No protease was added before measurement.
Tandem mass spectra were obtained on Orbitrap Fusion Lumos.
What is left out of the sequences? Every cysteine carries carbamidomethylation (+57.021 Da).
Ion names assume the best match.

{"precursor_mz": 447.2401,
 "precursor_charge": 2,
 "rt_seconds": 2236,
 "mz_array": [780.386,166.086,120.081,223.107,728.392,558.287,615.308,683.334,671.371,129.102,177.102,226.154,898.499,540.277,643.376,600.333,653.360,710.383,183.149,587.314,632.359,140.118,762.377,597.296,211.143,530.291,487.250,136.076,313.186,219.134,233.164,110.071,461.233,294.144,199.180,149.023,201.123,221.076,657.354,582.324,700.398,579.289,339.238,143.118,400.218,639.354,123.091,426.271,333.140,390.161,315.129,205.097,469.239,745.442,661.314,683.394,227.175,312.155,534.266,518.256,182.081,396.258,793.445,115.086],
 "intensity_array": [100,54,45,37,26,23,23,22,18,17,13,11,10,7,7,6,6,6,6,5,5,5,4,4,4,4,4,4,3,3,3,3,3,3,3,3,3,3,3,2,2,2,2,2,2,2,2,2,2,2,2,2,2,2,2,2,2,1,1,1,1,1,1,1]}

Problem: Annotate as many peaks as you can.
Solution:
mz,ion
166.086,y1
223.107,y2
294.144,y3
683.334,y7
780.386,y8
211.143,b2
339.238,b3
426.271,b4
600.333,b6
671.371,b7
728.392,b8
205.097,y2-H2O
762.377,y8-H2O
582.324,b6-H2O
653.360,b7-H2O
710.383,b8-H2O
183.149,a2
643.376,a7
700.398,a8
226.154,PK internal
313.186,PKS internal
333.140,SSSA internal
400.218,PKSS internal
487.250,PKSSS internal
558.287,PKSSSA internal
120.081,imm(F)

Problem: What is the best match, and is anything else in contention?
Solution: LPKSSSAGF (0.99)

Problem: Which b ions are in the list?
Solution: b2, b3, b4, b6, b7 and b8.

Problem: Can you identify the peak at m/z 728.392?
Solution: The ion b8 gives the peak at m/z 728.392; it corresponds to the first 8 residues (LPKSSSAG), charge 1+.

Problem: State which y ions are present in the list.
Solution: y1, y2, y3, y7 and y8.